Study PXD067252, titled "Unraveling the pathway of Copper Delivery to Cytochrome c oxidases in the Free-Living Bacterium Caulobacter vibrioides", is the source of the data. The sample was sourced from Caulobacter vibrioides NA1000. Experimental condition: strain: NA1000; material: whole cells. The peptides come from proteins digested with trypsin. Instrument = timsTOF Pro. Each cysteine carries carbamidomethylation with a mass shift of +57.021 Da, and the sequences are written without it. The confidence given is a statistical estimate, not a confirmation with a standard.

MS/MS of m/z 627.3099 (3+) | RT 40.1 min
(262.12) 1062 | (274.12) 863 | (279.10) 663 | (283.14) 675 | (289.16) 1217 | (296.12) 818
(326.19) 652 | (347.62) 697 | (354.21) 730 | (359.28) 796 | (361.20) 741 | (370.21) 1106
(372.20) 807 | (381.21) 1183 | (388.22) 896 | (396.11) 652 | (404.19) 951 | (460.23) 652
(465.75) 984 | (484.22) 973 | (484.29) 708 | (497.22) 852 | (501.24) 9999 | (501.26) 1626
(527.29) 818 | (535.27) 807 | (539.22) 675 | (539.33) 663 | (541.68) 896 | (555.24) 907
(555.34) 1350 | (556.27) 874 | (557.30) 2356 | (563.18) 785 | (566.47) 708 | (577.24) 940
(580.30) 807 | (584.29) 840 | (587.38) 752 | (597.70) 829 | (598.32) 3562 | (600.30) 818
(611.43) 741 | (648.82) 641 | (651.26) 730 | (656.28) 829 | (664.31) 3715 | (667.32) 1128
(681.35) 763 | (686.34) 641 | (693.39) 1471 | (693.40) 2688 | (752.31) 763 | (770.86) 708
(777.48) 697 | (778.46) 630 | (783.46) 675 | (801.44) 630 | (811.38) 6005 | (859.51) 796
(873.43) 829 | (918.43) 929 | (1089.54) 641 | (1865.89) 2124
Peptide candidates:
  EVAVQAIADTAFYPDGGR (prob. 90%)
Explained intensity: 40%
Protein match: Isoleucine--tRNA ligase (ileS, Q9AAA5)
Position in protein: 473-490
Observed mass: 1878.908 Da
Order taken from the database: E1-Q5, I7-A11, G16-R18
Peak labels: 289.16 [y3] | 404.19 [y4] | 501.24 [y5] | 664.31 [y6] | 811.38 [y7] | 527.29 [b5] | 598.32 [b6] | 484.22 [y5-NH3] | 381.21 [b4-H2O] | 693.39 [b7-H2O] | 370.21 [internal AVQA]